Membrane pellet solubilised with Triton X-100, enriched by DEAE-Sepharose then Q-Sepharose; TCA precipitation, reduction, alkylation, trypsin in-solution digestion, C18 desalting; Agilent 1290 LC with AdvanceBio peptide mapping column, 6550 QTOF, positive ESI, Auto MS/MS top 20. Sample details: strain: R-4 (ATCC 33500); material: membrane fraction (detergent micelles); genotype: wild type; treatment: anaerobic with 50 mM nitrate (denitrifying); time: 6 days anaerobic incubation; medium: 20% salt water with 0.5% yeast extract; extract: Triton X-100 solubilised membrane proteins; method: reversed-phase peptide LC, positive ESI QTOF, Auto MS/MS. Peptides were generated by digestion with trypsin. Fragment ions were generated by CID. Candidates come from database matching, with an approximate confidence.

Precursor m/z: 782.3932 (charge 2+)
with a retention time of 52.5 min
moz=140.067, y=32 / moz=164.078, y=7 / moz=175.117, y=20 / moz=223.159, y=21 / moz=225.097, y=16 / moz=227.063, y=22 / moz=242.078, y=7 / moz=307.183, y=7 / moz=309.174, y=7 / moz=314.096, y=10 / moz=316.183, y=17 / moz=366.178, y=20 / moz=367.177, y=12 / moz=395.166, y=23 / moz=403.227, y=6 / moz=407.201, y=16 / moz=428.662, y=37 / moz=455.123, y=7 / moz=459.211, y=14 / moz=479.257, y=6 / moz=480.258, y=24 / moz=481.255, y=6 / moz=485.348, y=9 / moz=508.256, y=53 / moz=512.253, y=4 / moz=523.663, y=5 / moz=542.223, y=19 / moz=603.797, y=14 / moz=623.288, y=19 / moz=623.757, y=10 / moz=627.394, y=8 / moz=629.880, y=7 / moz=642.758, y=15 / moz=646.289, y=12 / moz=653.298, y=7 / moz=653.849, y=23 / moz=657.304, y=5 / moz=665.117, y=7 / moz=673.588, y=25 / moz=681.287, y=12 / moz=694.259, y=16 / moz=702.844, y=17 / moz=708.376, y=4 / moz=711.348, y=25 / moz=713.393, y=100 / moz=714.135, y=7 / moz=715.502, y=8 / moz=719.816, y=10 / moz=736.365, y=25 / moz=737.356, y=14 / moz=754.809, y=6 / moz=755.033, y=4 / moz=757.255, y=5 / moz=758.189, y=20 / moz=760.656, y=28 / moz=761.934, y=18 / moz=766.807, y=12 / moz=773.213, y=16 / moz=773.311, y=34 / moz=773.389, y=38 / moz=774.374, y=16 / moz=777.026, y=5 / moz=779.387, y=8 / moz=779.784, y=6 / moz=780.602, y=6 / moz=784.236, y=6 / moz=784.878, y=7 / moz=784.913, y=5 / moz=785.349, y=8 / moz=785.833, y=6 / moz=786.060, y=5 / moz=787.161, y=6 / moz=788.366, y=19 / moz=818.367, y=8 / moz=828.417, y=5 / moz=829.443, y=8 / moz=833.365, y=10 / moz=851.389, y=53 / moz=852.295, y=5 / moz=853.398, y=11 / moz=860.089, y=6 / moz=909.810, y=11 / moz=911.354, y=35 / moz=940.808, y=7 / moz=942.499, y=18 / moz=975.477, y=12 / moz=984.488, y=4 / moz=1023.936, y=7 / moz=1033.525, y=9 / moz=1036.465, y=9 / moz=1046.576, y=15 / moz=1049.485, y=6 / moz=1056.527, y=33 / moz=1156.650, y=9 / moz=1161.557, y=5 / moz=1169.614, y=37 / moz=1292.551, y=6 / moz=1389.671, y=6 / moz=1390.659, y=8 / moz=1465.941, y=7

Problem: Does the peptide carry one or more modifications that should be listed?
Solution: None.

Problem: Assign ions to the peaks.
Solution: 175.117 -> y1 | 403.227 -> y3 | 713.393 -> y6 | 828.417 -> y7 | 1056.527 -> y9 | 1169.614 -> y10 | 653.849 -> y11 2+ | 711.348 -> y12 2+ | 395.166 -> b4 | 508.256 -> b5 | 623.288 -> b6 | 736.365 -> b7 | 851.389 -> b8 | 1161.557 -> b11 | 1389.671 -> b13 | 702.844 -> y12-NH3 2+ | 833.365 -> b8-H2O | 480.258 -> a5 | 773.389 -> p-H2O 2+ | 366.178 -> internal-DHL | 479.257 -> internal-HLDI

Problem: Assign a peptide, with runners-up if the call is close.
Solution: AADHLDIDPNVVER [confident]

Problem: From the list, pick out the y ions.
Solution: y1, y3, y6, y7, y9, y10, y11 and y12.

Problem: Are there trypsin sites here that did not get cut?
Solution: No missed cleavages.